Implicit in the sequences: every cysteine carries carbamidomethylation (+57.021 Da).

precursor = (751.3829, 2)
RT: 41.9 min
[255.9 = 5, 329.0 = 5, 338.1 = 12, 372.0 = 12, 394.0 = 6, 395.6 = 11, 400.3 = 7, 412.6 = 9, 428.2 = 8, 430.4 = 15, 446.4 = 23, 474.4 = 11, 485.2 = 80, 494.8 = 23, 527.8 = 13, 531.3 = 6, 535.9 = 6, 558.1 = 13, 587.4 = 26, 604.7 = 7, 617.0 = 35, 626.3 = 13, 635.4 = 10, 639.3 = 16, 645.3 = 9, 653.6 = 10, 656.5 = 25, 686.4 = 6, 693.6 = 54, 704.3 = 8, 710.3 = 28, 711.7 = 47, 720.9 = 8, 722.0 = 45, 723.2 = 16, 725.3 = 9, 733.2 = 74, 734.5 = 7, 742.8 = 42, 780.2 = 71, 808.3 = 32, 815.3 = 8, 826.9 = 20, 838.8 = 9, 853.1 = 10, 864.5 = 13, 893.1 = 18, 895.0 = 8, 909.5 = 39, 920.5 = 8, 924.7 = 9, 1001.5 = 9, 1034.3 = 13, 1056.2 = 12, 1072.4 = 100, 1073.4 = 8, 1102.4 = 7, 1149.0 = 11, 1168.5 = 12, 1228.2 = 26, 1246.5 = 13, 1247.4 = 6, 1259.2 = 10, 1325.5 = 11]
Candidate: VSSGVYEPVVIESH (prob. 0.99)
Precursor error: +3.5 ppm; Matched intensity: 32%; Backbone bonds with an ion: 6 of 13; Protein: Early estrogen-induced gene 1 protein (Eeig1, Q78T81); Position in protein: 379-392; Taxon: Mus musculus
Peak assignments: 372.0 -> y3, 485.2 -> y4, 780.2 -> y7, 909.5 -> y8, 1072.4 -> y9, 1228.2 -> y11, 722.0 -> b7, 255.9 -> b3-H2O, 704.3 -> b7-H2O, 1102.4 -> a11, 1073.4 -> y9 iso1

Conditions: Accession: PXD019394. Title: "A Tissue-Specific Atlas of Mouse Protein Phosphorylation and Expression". The material is from Mus musculus. Tissue protein extracts separated by SDS-PAGE (65 µg), gel slices digested in-gel with trypsin; phosphopeptides enriched by SCX fractionation and IMAC; LC-MS/MS on LTQ-Velos-Orbitrap. Recorded for this sample: run type: fraction series; material: testis; extract: phosphopeptides, SCX-IMAC enrichment; fraction: 6. Peptides were produced with trypsin as the protease. Fragmented using CID. Fragments were measured at unit resolution, so match them within 0.5 m/z.